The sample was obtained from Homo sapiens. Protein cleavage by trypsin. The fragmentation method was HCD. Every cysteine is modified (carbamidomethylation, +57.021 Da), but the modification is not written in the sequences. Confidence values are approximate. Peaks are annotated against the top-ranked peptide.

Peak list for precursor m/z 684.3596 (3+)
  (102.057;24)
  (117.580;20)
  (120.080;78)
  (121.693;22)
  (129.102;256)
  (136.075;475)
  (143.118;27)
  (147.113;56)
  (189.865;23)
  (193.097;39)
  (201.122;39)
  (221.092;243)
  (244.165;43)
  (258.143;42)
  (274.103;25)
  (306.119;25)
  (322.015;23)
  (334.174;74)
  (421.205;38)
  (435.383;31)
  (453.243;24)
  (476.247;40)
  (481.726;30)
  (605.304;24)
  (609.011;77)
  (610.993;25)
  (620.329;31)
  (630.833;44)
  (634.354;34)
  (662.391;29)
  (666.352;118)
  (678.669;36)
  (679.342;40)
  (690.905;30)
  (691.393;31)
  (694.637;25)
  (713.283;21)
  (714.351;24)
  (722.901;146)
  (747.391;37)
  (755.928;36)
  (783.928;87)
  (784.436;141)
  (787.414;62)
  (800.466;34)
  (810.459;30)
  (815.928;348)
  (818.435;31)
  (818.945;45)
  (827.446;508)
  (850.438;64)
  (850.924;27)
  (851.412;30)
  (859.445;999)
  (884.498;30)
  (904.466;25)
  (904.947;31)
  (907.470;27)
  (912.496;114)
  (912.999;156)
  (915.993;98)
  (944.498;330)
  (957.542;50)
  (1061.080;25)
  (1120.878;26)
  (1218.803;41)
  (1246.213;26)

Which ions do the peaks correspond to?
y(1)-18	129.102
Y immonium	136.075
y(1)	147.113
a(2)	193.097
internal IS	201.122
b(2)	221.092
y(2)-17	258.143
internal SGE	274.103
b(3)	334.174
b(4)	421.205
y(5)	476.247
y(18)(3+)	610.993
y(12)(2+)	630.833
y(13)-64(2+)	634.354
y(13)(2+)	666.352
prec-17(3+)	678.669
b(13)-18(2+)	679.342
y(14)(2+)	722.901
y(8)	747.391
y(16)-64(2+)	783.928
y(16)-64(2+) isotope	784.436
y(15)(2+)	787.414
y(16)(2+)	815.928
y(17)-64(2+)	827.446
y(17)-18(2+)	850.438
y(17)-17(2+)	850.924
y(17)(2+)	859.445
y(18)-17(2+)	907.470
y(19)-64(2+)	912.496
y(19)-64(2+) isotope	912.999
y(18)(2+)	915.993
y(19)(2+)	944.498
y(10)	957.542

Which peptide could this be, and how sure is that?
{"YGISGELAM(+15.99)RPLASLSGGQK": "confident"}